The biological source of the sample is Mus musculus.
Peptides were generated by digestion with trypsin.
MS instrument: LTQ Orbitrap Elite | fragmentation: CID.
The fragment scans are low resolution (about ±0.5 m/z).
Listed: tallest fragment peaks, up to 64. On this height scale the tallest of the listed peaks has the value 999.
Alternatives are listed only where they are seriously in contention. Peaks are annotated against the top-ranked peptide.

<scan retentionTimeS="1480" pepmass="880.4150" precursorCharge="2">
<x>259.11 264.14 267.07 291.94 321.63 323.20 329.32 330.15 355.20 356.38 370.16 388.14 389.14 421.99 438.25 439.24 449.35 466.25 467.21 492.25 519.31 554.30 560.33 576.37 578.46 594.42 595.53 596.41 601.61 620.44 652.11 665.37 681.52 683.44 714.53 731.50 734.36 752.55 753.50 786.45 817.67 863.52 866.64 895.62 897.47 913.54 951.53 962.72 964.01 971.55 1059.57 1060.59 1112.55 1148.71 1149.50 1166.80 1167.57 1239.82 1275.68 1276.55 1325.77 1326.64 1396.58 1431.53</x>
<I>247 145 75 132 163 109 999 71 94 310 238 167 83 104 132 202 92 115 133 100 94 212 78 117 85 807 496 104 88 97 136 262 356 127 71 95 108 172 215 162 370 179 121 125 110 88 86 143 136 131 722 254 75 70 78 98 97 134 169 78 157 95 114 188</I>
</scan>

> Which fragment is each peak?
- 329.32: y3
- 594.42: y6
- 681.52: y7
- 962.72: y10
- 1059.57: y11
- 1275.68: y13
- 356.38: b3
- 895.62: b8
- 1431.53: b14
- 576.37: y6-H2O
- 467.21: b4-H2O
- 683.44: b6-H2O
- 1148.71: b11-H2O
- 1149.50: b11-NH3
- 1060.59: y11 isotope
- 1276.55: y13 isotope

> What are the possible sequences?
  EPEEESPPPSSPPAPGR (0.99)

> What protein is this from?
Anthrax toxin receptor-like (Antxrl, Q8BVM2), residues 401 to 417.

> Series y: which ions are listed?
y3, y6, y7, y10, y11 and y13.

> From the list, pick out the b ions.
b3, b8 and b14.

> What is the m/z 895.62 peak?
The ion at m/z 895.62 is b8, corresponding to the first 8 residues (EPEEESPP), charge 1+.